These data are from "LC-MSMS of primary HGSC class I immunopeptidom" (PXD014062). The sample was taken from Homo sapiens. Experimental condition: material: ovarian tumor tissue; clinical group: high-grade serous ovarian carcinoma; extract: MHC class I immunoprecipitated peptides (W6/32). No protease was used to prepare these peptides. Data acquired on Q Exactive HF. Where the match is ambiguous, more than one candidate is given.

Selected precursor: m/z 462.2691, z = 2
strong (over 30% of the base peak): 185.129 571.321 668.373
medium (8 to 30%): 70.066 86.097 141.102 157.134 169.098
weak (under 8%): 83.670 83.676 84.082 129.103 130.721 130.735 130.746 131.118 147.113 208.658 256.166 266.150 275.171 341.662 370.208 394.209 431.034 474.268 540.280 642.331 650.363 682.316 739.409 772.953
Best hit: ALAPPAQQK
Probability: 99%
Modifications: none
Bond coverage: 6 of 8
Protein: Ski oncogene (SKI, P12755)
Protein positions: 420-428
Taxon: Homo sapiens
Observed mass: 922.524 Da
Marked peaks:
70.07 → immonium P
84.08 → immonium K-NH3
86.10 → immonium L/I
129.10 → y1-H2O
141.10 → internal AP-CO
147.11 → y1
157.13 → a2
169.10 → internal AP
185.13 → b2
256.17 → b3
266.15 → internal APP
275.17 → y2
370.21 → y7^2
394.21 → internal PPAQ
474.27 → y4
571.32 → y5
668.37 → y6
739.41 → y7